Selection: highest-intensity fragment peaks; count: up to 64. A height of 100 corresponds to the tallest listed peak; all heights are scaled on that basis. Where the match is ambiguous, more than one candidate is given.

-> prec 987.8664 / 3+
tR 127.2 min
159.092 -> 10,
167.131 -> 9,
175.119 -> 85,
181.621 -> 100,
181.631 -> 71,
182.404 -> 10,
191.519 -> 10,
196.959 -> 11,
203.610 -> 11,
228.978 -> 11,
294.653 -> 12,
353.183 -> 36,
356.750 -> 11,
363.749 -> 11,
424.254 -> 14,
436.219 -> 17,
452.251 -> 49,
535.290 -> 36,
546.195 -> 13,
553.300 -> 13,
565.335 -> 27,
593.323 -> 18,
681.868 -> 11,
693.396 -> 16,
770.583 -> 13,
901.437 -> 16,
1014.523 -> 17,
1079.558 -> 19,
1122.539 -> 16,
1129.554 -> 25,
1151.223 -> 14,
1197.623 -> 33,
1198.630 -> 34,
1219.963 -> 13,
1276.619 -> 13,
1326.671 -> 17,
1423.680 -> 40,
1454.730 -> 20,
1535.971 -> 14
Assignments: 175.119 = y1 +R, 1197.623 = y11, 1326.671 = y12 +E, 1454.730 = y13 +Q, 353.183 = b3 +[-17.0265]-QLQ, 452.251 = b4 +V, 565.335 = b5 +L, 693.396 = b7 +AG, 424.254 = a4, 1198.630 = y11 iso1
Peptide: [-17.0265]-QLQVLAGIYPISQIQEPYTAVGYLASR
Reliability: 90%
Lower-ranked matches: none found
Mods: cyclisation to pyroglutamate on the N-terminus; Calculated mass: 2960.5648 Da; Error: +4.3 ppm

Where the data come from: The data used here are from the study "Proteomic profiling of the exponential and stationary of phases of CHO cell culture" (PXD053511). Organism of origin: Cricetulus griseus. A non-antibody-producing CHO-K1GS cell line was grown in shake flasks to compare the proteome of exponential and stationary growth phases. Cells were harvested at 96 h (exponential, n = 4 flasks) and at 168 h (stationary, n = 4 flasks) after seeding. Experimental condition: strain: CHO-K1GS (non-antibody producing); material: cell pellet; medium: CD FortiCHO with 4 mM L-glutamine; treatment: cycloheximide before harvest; dose: 100 µg/ml for 5 min; time: 96 h (exponential phase). Digestion of the proteins employed trypsin. Instrument = Orbitrap Eclipse; fragmentation = HCD.